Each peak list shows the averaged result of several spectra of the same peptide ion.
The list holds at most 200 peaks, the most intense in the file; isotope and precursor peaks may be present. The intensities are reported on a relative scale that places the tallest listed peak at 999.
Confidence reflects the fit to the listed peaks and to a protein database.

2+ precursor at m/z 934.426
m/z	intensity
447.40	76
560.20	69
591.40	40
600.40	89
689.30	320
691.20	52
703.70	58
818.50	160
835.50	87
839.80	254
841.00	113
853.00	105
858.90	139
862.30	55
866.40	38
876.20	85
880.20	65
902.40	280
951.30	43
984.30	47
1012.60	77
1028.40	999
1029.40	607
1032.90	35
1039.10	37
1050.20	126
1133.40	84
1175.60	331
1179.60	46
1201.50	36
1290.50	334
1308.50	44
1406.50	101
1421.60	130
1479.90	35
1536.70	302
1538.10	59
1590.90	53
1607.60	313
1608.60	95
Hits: {"IM(ox)AMDDFPIEELGNEK": "near certain, 98%"}
Modified residues: oxidation on M2 | Chemical formula: C80H126N18O29S2 | Theoretical neutral mass: 1866.8380 Da | Share of listed intensity explained: 65% | Taxon: Schizosaccharomyces pombe
Annotation: {"447.40": "y4", "689.30": "y6", "818.50": "y7", "1028.40": "y9", "1029.40": "y9 13C", "1050.20": "b9", "1175.60": "y10", "1179.60": "b10", "1290.50": "y11", "1308.50": "b11", "1421.60": "b12", "1536.70": "y13", "1607.60": "y14", "1608.60": "y14 13C"}

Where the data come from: This one is from Schizosaccharomyces pombe. Dissociation method: CID. Fragment tolerance: 0.5 m/z.